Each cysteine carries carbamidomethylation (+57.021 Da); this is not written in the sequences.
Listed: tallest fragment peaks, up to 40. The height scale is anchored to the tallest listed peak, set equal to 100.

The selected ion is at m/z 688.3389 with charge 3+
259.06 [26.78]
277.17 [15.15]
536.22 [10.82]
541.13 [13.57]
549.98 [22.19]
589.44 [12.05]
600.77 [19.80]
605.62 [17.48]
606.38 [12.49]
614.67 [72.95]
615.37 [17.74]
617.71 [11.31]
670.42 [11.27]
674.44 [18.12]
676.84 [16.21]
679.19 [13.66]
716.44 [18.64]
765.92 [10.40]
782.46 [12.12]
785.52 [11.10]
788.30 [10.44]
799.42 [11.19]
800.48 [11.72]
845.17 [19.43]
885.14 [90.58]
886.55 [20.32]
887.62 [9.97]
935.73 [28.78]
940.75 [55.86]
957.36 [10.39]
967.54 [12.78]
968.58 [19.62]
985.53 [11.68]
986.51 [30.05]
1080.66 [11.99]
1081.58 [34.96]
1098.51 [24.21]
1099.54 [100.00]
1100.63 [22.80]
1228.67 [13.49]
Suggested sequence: AEERNDDLYAGIDLINNK, probability 0.90
Mods: none
Calculated mass: 2061.9967 Da
Mass error: -0.9 ppm
Explained intensity: 13%
Organism: Staphylococcus aureus
Fragment assignments:
ion	m/z
y6+	716.44
y8+	886.55
b10++	589.44
b12++	674.44
b14++	788.30
b15++	845.17
y11++ or b11++	617.71
y8+ isotope	887.62

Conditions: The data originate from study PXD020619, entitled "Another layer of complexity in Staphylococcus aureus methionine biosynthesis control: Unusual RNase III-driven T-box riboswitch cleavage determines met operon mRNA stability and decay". Derived from Staphylococcus aureus subsp. aureus str. Newman. The proteins underwent trypsin digestion. Method used for fragmentation: CID. Fragments were measured at unit resolution, so match them within 0.5 m/z.